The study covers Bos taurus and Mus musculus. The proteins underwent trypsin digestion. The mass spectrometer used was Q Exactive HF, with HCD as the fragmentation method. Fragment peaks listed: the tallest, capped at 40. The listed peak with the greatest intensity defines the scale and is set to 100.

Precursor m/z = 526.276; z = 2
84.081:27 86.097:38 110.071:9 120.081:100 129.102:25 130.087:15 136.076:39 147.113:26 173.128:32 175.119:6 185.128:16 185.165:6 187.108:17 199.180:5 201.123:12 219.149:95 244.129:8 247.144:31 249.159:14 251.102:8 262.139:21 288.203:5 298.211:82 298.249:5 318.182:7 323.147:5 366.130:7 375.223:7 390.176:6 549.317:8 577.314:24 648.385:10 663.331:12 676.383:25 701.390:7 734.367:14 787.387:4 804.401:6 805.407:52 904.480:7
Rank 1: FVAASYDIR[Label:13C(6)15N(4)]
Conf.: high
Could also be: none in contention
Mods: a heavy SILAC label on R9
Cleavages seen: 6 of 8
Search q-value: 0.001
From protein: Meckelin (Tmem67, Q8BR76)
Marked peaks:
185.128 → y1
298.211 → y2
663.331 → y5
734.367 → y6
805.407 → y7
904.480 → y8
247.144 → b2
318.182 → b3
787.387 → y7-H2O
219.149 → a2
251.102 → internal SY
366.130 → internal SYD
86.097 → imm. L/I
120.081 → imm. F
136.076 → imm. Y